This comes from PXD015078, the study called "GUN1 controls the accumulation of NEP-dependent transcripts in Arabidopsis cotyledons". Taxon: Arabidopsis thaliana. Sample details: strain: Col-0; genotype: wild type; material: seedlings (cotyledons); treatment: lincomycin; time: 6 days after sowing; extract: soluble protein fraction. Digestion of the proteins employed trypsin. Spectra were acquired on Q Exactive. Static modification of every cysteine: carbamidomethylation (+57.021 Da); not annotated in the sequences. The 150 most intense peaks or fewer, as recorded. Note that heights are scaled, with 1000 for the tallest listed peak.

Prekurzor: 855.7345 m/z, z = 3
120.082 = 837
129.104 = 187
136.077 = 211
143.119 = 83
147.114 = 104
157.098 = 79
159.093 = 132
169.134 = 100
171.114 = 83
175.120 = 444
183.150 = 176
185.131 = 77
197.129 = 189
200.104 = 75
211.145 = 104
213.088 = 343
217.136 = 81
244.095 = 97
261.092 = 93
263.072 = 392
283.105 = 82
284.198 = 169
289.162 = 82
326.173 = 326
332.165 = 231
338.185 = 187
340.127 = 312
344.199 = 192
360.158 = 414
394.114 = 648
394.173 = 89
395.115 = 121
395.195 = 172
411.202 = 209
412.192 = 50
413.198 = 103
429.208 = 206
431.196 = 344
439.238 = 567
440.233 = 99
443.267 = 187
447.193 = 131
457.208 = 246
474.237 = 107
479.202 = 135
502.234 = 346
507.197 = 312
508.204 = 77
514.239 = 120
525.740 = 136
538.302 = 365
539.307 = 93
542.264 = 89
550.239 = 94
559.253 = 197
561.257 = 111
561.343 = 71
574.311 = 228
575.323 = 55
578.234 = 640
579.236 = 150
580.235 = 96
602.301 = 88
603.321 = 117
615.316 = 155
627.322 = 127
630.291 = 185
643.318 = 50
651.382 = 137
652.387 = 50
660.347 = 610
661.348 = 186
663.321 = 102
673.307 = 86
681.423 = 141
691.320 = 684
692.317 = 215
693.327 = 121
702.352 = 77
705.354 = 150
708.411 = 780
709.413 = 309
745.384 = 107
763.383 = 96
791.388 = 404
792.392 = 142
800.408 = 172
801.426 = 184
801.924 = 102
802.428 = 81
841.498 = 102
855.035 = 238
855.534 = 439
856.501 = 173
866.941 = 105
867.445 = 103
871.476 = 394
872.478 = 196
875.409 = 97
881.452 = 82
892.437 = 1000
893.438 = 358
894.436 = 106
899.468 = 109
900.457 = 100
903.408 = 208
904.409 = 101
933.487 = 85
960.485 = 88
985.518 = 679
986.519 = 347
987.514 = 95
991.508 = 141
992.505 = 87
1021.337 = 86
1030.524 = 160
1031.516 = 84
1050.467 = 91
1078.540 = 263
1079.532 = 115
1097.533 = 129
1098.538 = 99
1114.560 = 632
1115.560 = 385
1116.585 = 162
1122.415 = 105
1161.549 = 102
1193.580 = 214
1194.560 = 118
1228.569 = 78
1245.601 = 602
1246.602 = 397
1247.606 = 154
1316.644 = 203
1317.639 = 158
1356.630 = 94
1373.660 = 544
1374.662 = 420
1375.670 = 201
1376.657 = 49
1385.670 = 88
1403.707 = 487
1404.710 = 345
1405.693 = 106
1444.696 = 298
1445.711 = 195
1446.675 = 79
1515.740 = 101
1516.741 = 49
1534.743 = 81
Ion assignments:
120.082	Imm-F
136.077	Imm-Y
143.119	internal GL-CO
171.114	internal GL
175.120	y1
183.150	internal IP-CO
185.131	internal IA
200.104	internal AAG
211.145	internal IP
213.088	internal PD
244.095	internal EN
261.092	internal ME
263.072	b2
326.173	internal IPD
338.185	y2
360.158	internal PDF
394.114	b3
395.115	b3 M+1
431.196	internal DMIA
439.238	y3
479.202	a4
502.234	internal PDFAA
507.197	b4
508.204	b4 M+1
514.239	b5-CH4SO
538.302	y4
539.307	y4 M+1
550.239	a5
559.253	internal PDFAAG
578.234	b5
579.236	b5 M+1
580.235	b5 M+2
627.322	b6-CH4SO
651.382	y5
652.387	y5 M+1
663.321	a6
673.307	b6-H2O
691.320	b6
692.317	b6 M+1
708.411	y6
709.413	y6 M+1
871.476	y7
872.478	y7 M+1
875.409	a8
903.408	b8
904.409	b8 M+1
985.518	y8
986.519	y8 M+1
987.514	y8 M+2
1050.467	b9
1097.533	y9-NH3
1098.538	y9-NH3 M+1
1114.560	y9
1115.560	y9 M+1
1228.569	y10-NH3
1245.601	y10
1246.602	y10 M+1
1247.606	y10 M+2
1316.644	y11
1317.639	y11 M+1
1356.630	y12-NH3
1373.660	y12
1374.662	y12 M+1
1375.670	y12 M+2
1444.696	y13
1445.711	y13 M+1
1515.740	y14
1516.741	y14 M+1
Call: M[Oxidation]DMIAIPDFAAGAMENYGLVTYR (fairly high, 95%)
PTMs: oxidation on M1
Precursor mass error: +2.6 ppm
Share of listed intensity explained: 57%
Backbone bonds with an ion: 20 of 22
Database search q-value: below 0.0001
Precursor neutral mass: 2564.182 Da
Residues the ladder does not order: M1-D2, P7-D8